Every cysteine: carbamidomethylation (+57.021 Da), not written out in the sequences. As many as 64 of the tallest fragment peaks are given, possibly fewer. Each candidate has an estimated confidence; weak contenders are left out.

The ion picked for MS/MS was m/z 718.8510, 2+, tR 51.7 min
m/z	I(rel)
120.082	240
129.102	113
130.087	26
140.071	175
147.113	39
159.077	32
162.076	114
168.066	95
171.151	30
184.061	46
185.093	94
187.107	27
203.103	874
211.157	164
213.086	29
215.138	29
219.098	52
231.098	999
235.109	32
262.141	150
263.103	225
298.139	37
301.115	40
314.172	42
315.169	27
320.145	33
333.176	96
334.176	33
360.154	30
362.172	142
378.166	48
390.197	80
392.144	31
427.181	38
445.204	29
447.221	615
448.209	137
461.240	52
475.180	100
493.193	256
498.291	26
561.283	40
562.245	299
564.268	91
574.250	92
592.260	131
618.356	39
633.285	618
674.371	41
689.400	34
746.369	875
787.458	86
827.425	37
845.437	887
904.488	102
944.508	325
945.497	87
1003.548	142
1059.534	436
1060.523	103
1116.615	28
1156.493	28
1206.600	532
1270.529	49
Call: TEFDVVLADGGAN[+0.9840]K - 0.99
PTMs: deamidation on N13
Formula: C62H97N15O24
Theoretical neutral mass: 1435.6831 Da
Intensity explained: 81%
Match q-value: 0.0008
Protein: Large ribosomal subunit protein bL12 (rplL, P0A470)
Protein's organism: Brucella abortus
Peak identities: 147.11 (y1 +K), 262.14 (y2 +N[+0.9840]), 333.18 (y3 +A), 390.20 (y4 +G), 447.22 (y5 +G), 562.25 (y6 +D), 633.29 (y7 +A), 746.37 (y8 +L), 845.44 (y9 +V), 944.51 (y10 +V), 1059.53 (y11 +D), 1206.60 (y12 +F), 231.10 (b2 +TE), 378.17 (b3 +F), 493.19 (b4 +D), 592.26 (b5 +V), 129.10 (y1-H2O), 130.09 (y1-NH3), 315.17 (y3-H2O), 827.43 (y9-H2O), 213.09 (b2-H2O), 360.15 (b3-H2O), 475.18 (b4-H2O), 574.25 (b5-H2O), 203.10 (a2), 564.27 (a5), 235.11 (internal-FD-CO), 263.10 (internal-FD), 301.12 (internal-ADGG), 314.17 (internal-DVV), 362.17 (internal-FDV), 392.14 (internal-EFD), 461.24 (internal-FDVV), 120.08 (imm. F)

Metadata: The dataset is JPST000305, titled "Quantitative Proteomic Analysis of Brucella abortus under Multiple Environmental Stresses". The sample comes from Brucella abortus. The peptides come from proteins digested with trypsin. The instrument was Q Exactive.